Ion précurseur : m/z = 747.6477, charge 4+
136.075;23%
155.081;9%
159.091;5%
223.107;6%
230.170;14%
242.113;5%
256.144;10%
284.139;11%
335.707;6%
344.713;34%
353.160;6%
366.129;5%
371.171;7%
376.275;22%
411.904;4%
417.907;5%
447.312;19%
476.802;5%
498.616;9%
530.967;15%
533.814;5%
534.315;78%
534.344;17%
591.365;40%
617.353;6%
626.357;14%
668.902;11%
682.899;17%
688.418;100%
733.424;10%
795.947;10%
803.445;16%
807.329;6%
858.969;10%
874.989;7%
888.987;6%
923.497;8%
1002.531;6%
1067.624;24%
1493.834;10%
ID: (tmt)-DIK(tmt)HDPSLQ(deam)PWSASYDPGSAK(tmt)
Confidence: firm, 98%
Mods: a TMT 6/10/11-plex tag on the N-terminus, a TMT 6/10/11-plex tag on K3, deamidation on Q9 and a TMT 6/10/11-plex tag on K21
Monoisotopic mass: 2986.5645 Da
Explained intensity: 91%
Cleavages seen: 13 of 20
Protein: Carbonic anhydrase 3 (Ca3, P16015)
Location: 37-57
Organism: Mus musculus
Neutral mass: 2986.562 Da
Peak identities:
- 136.075: imm(Y)
- 155.081: PG internal
- 159.091: imm(W)
- 230.170: cleaved tag
- 242.113: PGS internal
- 256.144: PW-CO internal
- 284.139: PW internal
- 335.707: y5-H2O++
- 344.713: y5++
- 353.160: PWS-H2O internal
- 366.129: SYD internal
- 371.171: PWS internal
- 376.275: y1+
- 417.907: b7+++
- 447.312: y2+
- 476.802: b4++
- 498.616: b9+++
- 530.967: b10+++
- 534.315: b5++
- 534.344: y3+
- 591.365: y4+
- 617.353: b7-H2O++
- 626.357: b7++
- 682.899: b8++
- 688.418: y5+
- 795.947: b10++
- 803.445: y6+
- 888.987: b11++
- 923.497: b12-H2O++
- 1002.531: b14-H2O++
- 1067.624: b5+
- 1493.834: b9+

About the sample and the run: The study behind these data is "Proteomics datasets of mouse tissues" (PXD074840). Source organism: Mus musculus. Sample conditions: strain: C57BL/6N; sex: male and female mixed in TMT set. Digestion protease: trypsin. Spectra were recorded on Orbitrap Exploris 240 using HCD fragmentation.